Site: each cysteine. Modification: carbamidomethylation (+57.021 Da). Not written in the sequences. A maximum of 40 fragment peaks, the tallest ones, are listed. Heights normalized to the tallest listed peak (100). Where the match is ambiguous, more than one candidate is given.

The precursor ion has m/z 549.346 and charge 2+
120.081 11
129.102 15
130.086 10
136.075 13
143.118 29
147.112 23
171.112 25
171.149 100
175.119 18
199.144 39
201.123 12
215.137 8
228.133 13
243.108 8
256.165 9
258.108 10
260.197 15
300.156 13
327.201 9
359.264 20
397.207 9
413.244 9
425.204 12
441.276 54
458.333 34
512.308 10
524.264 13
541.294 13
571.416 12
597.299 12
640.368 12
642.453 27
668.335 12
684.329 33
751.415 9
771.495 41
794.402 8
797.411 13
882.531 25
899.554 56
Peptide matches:
- VVQEAIVVIK 0.99
Mods: none
Calculated mass: 1096.6856 Da
Share of listed intensity explained: 63%
Bonds covered: 8 of 9
Taxon: Homo sapiens
Neutral mass: 1096.677 Da
Ion assignments:
* 147.11 = y1
* 260.20 = y2
* 359.26 = y3
* 458.33 = y4
* 571.42 = y5
* 642.45 = y6
* 771.50 = y7
* 899.55 = y8
* 199.14 = b2
* 327.20 = b3
* 640.37 = b6
* 129.10 = y1-H2O
* 130.09 = y1-NH3
* 882.53 = y8-NH3
* 441.28 = y8-H2O^2
* 171.15 = a2
* 228.13 = int. VQ
* 258.11 = int. QE

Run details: The sample derives from Homo sapiens. MS2 fragmentation method: HCD.